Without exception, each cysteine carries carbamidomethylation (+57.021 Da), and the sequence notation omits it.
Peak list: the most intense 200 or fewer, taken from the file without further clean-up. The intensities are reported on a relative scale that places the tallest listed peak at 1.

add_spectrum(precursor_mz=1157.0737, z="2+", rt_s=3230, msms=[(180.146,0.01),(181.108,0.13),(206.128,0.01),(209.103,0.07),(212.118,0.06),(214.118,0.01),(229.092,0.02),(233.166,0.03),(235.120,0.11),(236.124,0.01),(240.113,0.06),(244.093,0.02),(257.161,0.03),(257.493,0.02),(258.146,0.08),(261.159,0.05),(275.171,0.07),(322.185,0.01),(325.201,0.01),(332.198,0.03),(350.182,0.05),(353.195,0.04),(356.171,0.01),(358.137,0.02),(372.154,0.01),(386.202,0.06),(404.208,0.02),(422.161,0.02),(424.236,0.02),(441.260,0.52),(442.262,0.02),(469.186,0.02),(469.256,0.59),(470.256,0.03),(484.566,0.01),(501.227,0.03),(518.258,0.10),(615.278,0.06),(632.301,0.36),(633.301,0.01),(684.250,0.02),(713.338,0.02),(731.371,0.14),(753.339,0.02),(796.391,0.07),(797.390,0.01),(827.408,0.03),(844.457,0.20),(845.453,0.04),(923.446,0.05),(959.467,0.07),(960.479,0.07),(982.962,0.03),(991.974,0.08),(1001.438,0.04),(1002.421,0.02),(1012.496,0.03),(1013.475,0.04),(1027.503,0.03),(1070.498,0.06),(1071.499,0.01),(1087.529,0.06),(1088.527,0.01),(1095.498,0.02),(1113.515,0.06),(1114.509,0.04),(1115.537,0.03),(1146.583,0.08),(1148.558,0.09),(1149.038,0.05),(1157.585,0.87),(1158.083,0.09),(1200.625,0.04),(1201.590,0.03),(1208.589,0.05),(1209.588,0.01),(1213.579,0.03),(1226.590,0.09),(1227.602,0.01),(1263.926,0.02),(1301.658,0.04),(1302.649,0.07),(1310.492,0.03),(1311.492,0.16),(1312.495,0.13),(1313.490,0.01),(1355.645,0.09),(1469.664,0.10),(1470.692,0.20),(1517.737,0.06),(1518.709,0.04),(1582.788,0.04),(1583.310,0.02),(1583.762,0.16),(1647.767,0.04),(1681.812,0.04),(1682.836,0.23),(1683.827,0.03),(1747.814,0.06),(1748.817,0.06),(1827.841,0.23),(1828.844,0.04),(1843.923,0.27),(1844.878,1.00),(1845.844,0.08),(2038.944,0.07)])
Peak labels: y2 +QK = 275.171; y3 +E = 404.208; y4 +N = 518.258; y5 +N = 632.301; y6 +V = 731.371; y7 +L = 844.457; y8 +D = 959.467; y9 +Q = 1087.529; y10 +L = 1200.625; y11 +T = 1301.658; y13 +SE = 1517.737; y15 +TE = 1747.814; y16 +P = 1844.878; b2 +FL = 261.159; b3 +A = 332.198; b4 +H = 469.256; b7 +PTE = 796.391; b10 +SET = 1113.515; b11 +L = 1226.590; b13 +QD = 1469.664; b14 +L = 1582.788; b15 +V = 1681.812; b18 +NNE = 2038.944; y2-H2O = 257.161; y2-NH3 = 258.146; y3-H2O = 386.202; y4-NH3 = 501.227; y5-NH3 = 615.278; y7-NH3 = 827.408; y9-NH3 = 1070.498; y16-NH3 = 1827.841; y17-NH3 2+ = 982.962; b10-H2O = 1095.498; b11-H2O = 1208.589; a2 = 233.166; a4 = 441.260; precursor-NH3 2+ = 1148.558; AH-CO internal = 181.108; AH internal = 209.103; VN internal = 214.118; NN internal = 229.092; HP internal = 235.120; QD internal = 244.093; LAH internal = 322.185; LQDL internal = 470.256; HP internal iso1 = 236.124; a4 iso1 = 442.262; y5 iso1 = 633.301; b7 iso1 = 797.390; y7 iso1 = 845.453; y9-NH3 iso1 = 1071.499; y9 iso1 = 1088.527; b10 iso1 = 1114.509; b11-H2O iso1 = 1209.588; b11 iso1 = 1227.602; y15 iso1 = 1748.817; y16-NH3 iso1 = 1828.844
Rank 1: FLAHPTESETLQDLVNNEQK
Probability correct: 99%
Chemical formula: C100H157N27O36
Explained intensity: 60%
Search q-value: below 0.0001
Protein match: Glycolipid transfer protein domain-containing protein (SMACR_01205, A0A8S8ZVZ2)
Residues: 75-94
Protein's organism: Sordaria macrospora
Observed mass: 2312.133 Da

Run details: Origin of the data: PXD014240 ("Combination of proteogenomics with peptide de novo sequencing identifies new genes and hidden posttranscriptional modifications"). Taxon: Sordaria macrospora. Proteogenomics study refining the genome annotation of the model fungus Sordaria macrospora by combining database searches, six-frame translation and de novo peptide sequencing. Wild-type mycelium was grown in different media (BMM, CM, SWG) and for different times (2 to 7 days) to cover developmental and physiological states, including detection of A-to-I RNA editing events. Digest: trypsin.